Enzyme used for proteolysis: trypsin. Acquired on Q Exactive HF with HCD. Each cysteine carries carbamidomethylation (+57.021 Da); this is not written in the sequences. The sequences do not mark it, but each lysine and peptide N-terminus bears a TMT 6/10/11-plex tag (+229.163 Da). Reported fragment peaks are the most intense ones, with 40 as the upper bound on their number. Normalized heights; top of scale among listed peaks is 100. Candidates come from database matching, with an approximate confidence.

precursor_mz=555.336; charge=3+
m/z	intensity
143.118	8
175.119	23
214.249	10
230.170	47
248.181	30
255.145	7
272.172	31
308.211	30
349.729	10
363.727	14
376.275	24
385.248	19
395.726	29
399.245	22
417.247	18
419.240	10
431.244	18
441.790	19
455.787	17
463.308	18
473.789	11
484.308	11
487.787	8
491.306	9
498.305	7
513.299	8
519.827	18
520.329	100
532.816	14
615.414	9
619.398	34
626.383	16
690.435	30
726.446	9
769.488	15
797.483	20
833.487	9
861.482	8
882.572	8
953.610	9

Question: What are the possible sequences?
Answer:
1. RGSIM(+15.99)ALAVGSK	high

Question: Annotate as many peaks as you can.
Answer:
- y3, 520.329
- cleaved tag, 230.170
- y4, 619.398
- y5, 690.435
- b5++, 395.726
- y1, 376.275
- b6-CH4SO, 797.483
- b6++, 431.244
- y2, 463.308
- b4-NH3, 626.383
- b5-CH4SO, 726.446
- a6, 833.487
- b6, 861.482
- b7++, 487.787
- b3-NH3, 513.299

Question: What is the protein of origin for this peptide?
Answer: Collagen alpha-3(VI) chain (Col6a3, E9PWQ3), residues 573 to 584.

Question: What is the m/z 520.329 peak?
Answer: Ion: y3. m/z: 520.329. Corresponds to the last 3 residues (GSK), charge 1+.

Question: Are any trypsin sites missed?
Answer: 1, located after R1.